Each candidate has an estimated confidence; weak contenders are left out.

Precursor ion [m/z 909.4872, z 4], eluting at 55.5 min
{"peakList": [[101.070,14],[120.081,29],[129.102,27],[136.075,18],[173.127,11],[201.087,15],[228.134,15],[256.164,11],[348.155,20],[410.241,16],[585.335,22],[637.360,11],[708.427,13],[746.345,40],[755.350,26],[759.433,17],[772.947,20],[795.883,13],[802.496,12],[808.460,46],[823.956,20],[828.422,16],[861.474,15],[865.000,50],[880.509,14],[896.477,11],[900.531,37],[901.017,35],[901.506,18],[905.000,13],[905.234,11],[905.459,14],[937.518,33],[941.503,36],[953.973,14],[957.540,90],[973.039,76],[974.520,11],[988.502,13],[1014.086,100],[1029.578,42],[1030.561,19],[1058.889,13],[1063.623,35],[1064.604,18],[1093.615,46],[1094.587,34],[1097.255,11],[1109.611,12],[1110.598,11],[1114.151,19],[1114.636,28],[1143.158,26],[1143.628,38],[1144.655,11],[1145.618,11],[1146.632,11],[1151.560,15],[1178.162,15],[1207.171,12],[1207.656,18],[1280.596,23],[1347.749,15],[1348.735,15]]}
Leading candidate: AEFLAARNDYEQTVLNALAEVSSTLIQRDKLR 0.90
Calculated mass: 3633.9115 Da
Mass error: +2.3 ppm
Bond coverage: 15 of 31
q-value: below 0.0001
Source protein: RND efflux system, outer membrane lipoprotein, NodT family (Amuc_2043, B2UP82)
Location: 362-393
Precursor neutral mass: 3633.920 Da
Fragment assignments: 1014.086 y18^2+, 957.540 y17^2+, 865.000 y15^2+, 808.460 y14^2+, 746.345 b13-H2O^2+, 900.531 y16^2+, 1063.623 y19^2+, 120.081 imm. F, 755.350 b13^2+, 1280.596 b11, 348.155 b3, 772.947 y13^2+, 1114.151 y20^2+, 136.075 imm. Y, 201.087 b2, 1151.560 b10, 1178.162 y21^2+, 228.134 int(LN), 953.973 b17^2+, 101.070 imm. Q, 795.883 b14-H2O^2+, 1058.889 y28^3+, 708.427 y12^2+, 905.000 prec-H2O^4+, 988.502 b9, 905.234 prec-NH3^4+, 256.164 int(LAA), 1145.618 y30^3+

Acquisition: The sample was obtained from Akkermansia muciniphila ATCC BAA-835. Sample conditions: strain: MucT (ATCC BAA-835); material: cells; medium: basal medium; treatment: vehicle control; time: 12 h. Digestion: trypsin. Instrument used: Orbitrap Exploris 480. Fragmentation used: HCD.